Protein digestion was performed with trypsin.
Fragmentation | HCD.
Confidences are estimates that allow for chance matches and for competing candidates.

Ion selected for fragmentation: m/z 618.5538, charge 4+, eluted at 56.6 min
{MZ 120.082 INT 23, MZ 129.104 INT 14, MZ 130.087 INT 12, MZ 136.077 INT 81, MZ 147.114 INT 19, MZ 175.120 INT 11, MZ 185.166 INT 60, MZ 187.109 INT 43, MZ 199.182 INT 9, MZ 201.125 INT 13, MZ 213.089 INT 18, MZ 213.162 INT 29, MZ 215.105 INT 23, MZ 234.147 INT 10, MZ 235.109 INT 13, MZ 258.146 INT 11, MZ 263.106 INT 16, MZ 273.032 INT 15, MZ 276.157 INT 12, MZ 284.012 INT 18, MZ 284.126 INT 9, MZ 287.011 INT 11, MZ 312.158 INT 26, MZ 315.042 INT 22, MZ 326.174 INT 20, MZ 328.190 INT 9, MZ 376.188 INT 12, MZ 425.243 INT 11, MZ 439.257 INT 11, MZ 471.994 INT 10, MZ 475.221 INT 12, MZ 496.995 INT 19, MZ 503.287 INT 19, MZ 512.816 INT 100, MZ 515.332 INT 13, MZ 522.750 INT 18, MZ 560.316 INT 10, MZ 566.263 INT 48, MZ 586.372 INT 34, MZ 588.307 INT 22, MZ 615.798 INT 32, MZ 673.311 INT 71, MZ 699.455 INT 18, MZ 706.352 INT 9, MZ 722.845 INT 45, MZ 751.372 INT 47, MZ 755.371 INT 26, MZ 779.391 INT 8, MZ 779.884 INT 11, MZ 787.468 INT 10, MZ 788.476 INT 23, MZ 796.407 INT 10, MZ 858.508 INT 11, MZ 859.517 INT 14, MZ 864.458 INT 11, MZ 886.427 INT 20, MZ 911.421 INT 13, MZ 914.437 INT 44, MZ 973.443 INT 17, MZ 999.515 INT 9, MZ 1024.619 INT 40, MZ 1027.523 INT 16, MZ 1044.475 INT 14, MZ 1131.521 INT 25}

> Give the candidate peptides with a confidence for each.
YPVDLYYLVDVSASMHN[+0.9840]NIEK
How sure: 90%
Could also be: YPVDLYYLVDVSASMHNN[+0.9840]IEK [5%]

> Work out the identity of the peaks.
129.104 is y1-H2O, 130.087 is y1-NH3, 136.077 is immonium Y, 147.114 is y1, 185.166 is internal LV-CO, 187.109 is internal VS, 213.162 is internal LV, 215.105 is internal VD, 258.146 is y2-H2O, 276.157 is y2, 312.158 is internal PVD, 328.190 is internal VDL, 425.243 is internal PVDL, 475.221 is b4, 503.287 is y4, 522.750 is y9 2+, 560.316 is a5, 566.263 is y10 2+, 588.307 is b5, 615.798 is y11 2+, 673.311 is y12 2+, 722.845 is y13 2+, 751.372 is b6, 755.371 is y6, 779.391 is y14 2+, 914.437 is b7, 973.443 is y8, 1027.523 is b8, 1131.521 is y10

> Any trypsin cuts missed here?
Count: 0.

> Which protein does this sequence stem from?
Integrin beta-8 (ITGB8, P26012), residues 145 to 165.